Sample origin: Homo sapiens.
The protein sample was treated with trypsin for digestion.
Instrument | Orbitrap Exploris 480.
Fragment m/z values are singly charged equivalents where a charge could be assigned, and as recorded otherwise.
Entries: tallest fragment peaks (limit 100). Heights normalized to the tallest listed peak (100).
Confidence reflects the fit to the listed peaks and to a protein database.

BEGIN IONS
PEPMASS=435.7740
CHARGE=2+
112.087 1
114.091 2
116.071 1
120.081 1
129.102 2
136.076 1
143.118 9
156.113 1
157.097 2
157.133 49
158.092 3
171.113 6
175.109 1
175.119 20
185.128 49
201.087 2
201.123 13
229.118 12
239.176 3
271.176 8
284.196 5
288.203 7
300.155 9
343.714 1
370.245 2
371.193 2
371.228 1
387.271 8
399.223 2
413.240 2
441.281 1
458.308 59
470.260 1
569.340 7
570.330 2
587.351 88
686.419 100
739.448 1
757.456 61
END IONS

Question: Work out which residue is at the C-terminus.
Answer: The residue is arginine (R).

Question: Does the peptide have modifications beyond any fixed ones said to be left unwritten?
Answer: No, none to report.

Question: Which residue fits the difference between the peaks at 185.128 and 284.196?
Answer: The gap amounts to 99.068; the matching residue is valine (V) at residue mass 99.068.

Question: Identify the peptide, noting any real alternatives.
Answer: LAVEAVLR (prob. 90%)

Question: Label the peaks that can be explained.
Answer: Imm-R-NH3 112.09; internal-AV-CO 143.12; a2 157.13; y1-NH3 158.09; internal-AV 171.11; y1 175.12; b2 185.13; internal-EA 201.09; internal-VE-CO 201.12; internal-VE 229.12; y2-NH3 271.18; b3 284.20; y2 288.20; internal-AVE 300.16; y6++ 343.71; y3-NH3 370.25; internal-AVEA 371.19; y3 387.27; internal-VEAV 399.22; b4 413.24; y4-NH3 441.28; y4 458.31; y5-H2O 569.34; y5-NH3 570.33; y5 587.35; y6 686.42; y7-H2O 739.45; y7 757.46

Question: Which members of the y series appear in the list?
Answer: y1, y2, y3, y4, y5, y6 and y7.

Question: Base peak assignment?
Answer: Ion y6 is the peak at m/z 686.419: the last 6 residues (VEAVLR), charge 1+.